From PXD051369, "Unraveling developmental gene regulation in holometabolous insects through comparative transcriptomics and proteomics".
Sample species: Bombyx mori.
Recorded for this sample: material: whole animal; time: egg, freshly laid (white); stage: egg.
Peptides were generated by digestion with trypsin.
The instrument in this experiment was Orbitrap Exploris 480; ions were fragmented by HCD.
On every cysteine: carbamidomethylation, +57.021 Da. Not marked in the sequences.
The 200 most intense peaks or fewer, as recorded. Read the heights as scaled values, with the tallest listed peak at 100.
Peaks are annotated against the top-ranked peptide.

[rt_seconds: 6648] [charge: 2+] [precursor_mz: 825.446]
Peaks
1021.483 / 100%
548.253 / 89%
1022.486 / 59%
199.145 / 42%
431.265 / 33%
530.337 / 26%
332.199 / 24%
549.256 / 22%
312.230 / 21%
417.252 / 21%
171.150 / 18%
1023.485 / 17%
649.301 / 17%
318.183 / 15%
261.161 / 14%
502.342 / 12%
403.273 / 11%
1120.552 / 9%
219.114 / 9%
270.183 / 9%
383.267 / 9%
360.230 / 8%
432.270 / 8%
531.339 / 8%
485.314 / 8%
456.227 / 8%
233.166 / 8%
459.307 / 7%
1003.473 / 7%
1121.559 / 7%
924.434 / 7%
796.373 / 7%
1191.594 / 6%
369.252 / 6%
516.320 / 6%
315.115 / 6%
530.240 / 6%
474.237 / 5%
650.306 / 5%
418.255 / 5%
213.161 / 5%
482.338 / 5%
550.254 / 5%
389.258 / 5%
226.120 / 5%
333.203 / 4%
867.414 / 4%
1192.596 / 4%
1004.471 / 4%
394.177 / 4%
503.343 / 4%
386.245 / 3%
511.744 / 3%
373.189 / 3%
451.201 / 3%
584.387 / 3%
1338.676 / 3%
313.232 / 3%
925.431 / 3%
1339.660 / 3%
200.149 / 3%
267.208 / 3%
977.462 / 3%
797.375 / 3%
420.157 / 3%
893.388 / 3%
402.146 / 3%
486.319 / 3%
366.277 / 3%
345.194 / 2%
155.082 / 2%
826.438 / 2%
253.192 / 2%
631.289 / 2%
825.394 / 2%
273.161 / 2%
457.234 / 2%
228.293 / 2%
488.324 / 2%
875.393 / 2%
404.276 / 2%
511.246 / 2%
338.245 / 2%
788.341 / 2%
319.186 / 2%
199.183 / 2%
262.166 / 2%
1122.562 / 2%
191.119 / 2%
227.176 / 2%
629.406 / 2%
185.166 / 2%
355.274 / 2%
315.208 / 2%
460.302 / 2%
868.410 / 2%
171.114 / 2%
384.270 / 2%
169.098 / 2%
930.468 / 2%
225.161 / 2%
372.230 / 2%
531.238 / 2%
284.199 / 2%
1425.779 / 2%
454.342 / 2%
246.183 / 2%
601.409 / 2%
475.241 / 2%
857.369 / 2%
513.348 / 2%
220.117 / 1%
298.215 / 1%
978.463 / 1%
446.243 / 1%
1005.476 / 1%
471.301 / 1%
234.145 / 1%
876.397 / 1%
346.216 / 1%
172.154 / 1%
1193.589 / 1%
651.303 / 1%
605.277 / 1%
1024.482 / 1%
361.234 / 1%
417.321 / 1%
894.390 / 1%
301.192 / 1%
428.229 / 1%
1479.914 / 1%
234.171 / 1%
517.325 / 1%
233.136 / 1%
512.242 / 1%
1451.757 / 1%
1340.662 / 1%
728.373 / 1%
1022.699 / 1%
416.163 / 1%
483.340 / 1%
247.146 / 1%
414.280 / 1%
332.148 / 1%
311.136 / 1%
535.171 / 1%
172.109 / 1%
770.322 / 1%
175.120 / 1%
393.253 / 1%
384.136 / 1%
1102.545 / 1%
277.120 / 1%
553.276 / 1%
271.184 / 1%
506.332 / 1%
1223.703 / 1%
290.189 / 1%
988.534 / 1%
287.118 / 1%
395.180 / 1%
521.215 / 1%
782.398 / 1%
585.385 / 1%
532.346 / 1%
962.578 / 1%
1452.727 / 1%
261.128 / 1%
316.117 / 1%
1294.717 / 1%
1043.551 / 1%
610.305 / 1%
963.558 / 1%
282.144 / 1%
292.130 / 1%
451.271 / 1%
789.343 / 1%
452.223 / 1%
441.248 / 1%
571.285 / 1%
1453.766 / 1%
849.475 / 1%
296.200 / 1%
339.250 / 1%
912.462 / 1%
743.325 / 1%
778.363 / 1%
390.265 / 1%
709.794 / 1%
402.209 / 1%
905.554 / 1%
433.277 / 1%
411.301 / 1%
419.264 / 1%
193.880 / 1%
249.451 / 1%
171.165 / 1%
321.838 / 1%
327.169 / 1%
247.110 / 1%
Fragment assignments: y2 at 234.145 | y3 at 394.177 | y4 at 451.201 | y5 at 548.253 | y6 at 649.301 | y7 at 796.373 | y8 at 867.414 | y9 at 924.434 | y10 at 1021.483 | y10++ at 511.246 | y11 at 1120.552 | y12 at 1191.594 | y14 at 1451.757 | b2 at 199.145 | b3 at 312.230 | b5 at 530.337 | b6 at 629.406 | y5-H2O at 530.240 | y6-H2O at 631.289 | y7-H2O at 778.363 | y10-H2O at 1003.473 | y11-H2O at 1102.545 | a2 at 171.150 | a5 at 502.342 | a6 at 601.409 | int. PG at 155.082 | int. AV at 171.114 | int. VL-CO at 185.166 | int. FA-CO at 191.119 | int. VL at 213.161 | int. FA at 219.114 | int. PGA at 226.120 | int. LF-CO at 233.166 | int. LF at 261.161 | int. PGC at 315.115 | int. FAV at 318.183 | int. LFA at 332.199 | int. VLF at 360.230 | int. PGAF at 373.189 | int. PGCS at 402.146 | int. TPGC at 416.163 | int. VLFA at 431.265 | int. PGAFT at 474.237 | a2 13C at 172.154 | b2 13C at 200.149 | int. FA 13C at 220.117 | int. LF-CO 13C at 234.171 | int. LF 13C at 262.166 | b3 13C at 313.232 | int. PGC 13C at 316.117 | int. FAV 13C at 319.186 | int. LFA 13C at 333.203 | int. VLF 13C at 361.234 | y3 13C at 395.180 | int. VLFA 13C at 432.270 | int. VLFA 13C2 at 433.277 | int. PGAFT 13C at 475.241 | a5 13C at 503.343 | b5 13C at 531.339 | b5 13C2 at 532.346 | y5 13C at 549.256 | y5 13C2 at 550.254 | y6 13C at 650.306 | y7 13C at 797.375 | y8 13C at 868.410 | y9 13C at 925.431 | y10-H2O 13C at 1004.471 | y10-H2O 13C2 at 1005.476 | y10 13C at 1022.486 | y10 13C2 at 1023.485 | y10 13C3 at 1024.482 | y11 13C at 1121.559 | y11 13C2 at 1122.562 | y12 13C at 1192.596 | y12 13C2 at 1193.589
Peptide call: VVLFAVPGAFTPGCSK (confidence 99%)
Formula: C77H120N18O20S
Monoisotopic mass: 1648.8647 Da
Explained intensity: 74%
Backbone bonds with an ion: 13 of 15
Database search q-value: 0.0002
Source protein: Peroxiredoxin-5 (732921, Q1HQ45)
Location: 65-80
Protein's organism: Bombyx mori
Observed mass: 1648.877 Da
Stretches of unproven order: S15-K16